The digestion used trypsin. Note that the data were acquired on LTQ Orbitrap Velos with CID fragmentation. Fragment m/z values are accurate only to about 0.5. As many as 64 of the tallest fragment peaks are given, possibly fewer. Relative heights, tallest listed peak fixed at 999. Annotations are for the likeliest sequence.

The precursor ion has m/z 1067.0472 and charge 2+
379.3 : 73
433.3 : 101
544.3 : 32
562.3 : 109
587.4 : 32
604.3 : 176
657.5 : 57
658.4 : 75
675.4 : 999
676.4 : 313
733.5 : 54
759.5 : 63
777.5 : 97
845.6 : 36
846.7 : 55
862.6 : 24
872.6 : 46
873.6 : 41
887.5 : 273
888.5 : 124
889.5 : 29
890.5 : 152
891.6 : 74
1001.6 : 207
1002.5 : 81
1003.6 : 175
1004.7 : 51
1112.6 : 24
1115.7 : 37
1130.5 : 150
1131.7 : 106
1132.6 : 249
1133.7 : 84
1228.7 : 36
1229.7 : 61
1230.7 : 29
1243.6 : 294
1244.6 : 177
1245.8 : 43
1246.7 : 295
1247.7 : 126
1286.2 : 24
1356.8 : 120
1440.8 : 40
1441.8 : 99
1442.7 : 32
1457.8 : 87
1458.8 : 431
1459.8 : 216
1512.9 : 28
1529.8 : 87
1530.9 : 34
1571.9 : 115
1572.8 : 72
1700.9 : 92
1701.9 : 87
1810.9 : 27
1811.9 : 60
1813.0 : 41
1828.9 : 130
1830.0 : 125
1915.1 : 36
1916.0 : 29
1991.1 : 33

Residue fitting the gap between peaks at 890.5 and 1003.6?
The step is 113.1; leucine or isoleucine (L/I) has residue mass 113.1 and matches it.

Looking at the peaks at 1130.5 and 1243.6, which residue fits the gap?
The gap comes to 113.1. The residue that fits is leucine or isoleucine (L/I), residue mass 113.1.

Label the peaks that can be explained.
379.3 = y(3)+, 604.3 = y(5)+, 675.4 = y(6)+, 887.5 = y(8)+, 1001.6 = y(9)+, 1130.5 = y(10)+, 1243.6 = y(11)+, 1356.8 = y(12)+, 1457.8 = y(13)+, 1571.9 = y(14)+, 1700.9 = y(15)+, 433.3 = b(1)+, 562.3 = b(2)+, 777.5 = b(4)+, 890.5 = b(5)+, 1003.6 = b(6)+, 1132.6 = b(7)+, 1246.7 = b(8)+, 1458.8 = b(10)+, 1529.8 = b(11)+, 1811.9 = b(14)+, 587.4 = y(5)-NH3+, 657.5 = y(6)-H2O+, 1112.6 = y(10)-H2O+, 544.3 = b(2)-H2O+, 759.5 = b(4)-H2O+, 872.6 = b(5)-H2O+, 1115.7 = b(7)-NH3+, 1228.7 = b(8)-H2O+, 1229.7 = b(8)-NH3+, 1441.8 = b(10)-NH3+, 1512.9 = b(11)-NH3+, 862.6 = a(5)+, 888.5 = y(8)+ isotope, 891.6 = b(5)+ isotope, 1002.5 = y(9)+ isotope, 1004.7 = b(6)+ isotope, 1131.7 = y(10)+ isotope, 1133.7 = b(7)+ isotope, 1230.7 = b(8)-NH3+ isotope, 1244.6 = y(11)+ isotope, 1247.7 = b(8)+ isotope, 1442.7 = b(10)-NH3+ isotope, 1459.8 = b(10)+ isotope, 1530.9 = b(11)+ isotope, 1572.8 = y(14)+ isotope, 1701.9 = y(15)+ isotope, 1813.0 = b(14)+ isotope

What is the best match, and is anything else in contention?
[iTRAQ8plex]-QENTIIENPDAPQGFR
Probability: 99%

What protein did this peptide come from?
ARFGEF family member 3 (Arfgef3, A0A8I5ZMK5, Rattus norvegicus), residues 178 to 193.

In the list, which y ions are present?
y3, y5, y6, y8, y9, y10, y11, y12, y13, y14 and y15.

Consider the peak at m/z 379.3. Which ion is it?
Assignment for m/z 379.3: y(3)+, i.e. the last 3 residues (GFR), charge 1+.